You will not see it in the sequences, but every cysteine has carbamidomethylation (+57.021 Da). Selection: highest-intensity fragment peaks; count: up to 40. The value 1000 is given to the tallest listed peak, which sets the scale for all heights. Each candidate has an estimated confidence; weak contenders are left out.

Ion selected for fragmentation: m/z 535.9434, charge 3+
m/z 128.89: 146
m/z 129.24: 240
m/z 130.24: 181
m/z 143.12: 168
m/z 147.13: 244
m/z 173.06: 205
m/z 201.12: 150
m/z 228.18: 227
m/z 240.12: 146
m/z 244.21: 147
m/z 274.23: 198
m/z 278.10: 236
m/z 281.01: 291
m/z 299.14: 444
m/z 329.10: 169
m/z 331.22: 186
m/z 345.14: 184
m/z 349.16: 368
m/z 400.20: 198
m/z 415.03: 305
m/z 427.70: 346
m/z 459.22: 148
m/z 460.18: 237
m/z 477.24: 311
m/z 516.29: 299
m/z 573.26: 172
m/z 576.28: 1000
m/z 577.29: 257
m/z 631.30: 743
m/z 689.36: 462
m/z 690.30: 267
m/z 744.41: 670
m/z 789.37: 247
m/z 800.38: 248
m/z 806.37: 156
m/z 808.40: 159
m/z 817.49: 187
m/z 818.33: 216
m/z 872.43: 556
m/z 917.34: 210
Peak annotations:
- 147.13: y1 +K
- 278.10: y2 +M
- 349.16: y3 +A
- 477.24: y4 +Q
- 576.28: y5 +V
- 689.36: y6 +I
- 345.14: y6^2+
- 817.49: y7 +Q
- 228.18: b2 +VK
- 573.26: b5 +ESE
- 789.37: b7 +SE
- 917.34: b8 +Q
- 460.18: y4-NH3
- 800.38: y7-NH3
- 329.10: a3
- 459.22: b8^2+ or y4-H2O
- 577.29: y5 iso1
- 690.30: y6 iso1
Best match: VKESESEQIVQAMK
How sure: 0.99
Chemical formula: C67H116N18O25S
Theoretical neutral mass: 1604.8080 Da
Error: +0.2 ppm
Intensity explained: 46%
Bonds covered: 9 of 13
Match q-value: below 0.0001
Precursor neutral mass: 1604.808 Da
Residues the ladder does not order: V1-K2, E3-E5, S6-E7

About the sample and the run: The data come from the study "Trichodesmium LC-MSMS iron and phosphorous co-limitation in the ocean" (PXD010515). The sample was sourced from Trichodesmium erythraeum IMS101. Experimental condition: strain: IMS101. The proteins underwent trypsin digestion. MS instrument: Orbitrap Fusion. Low-resolution MS/MS; allow 0.5 m/z on fragment masses.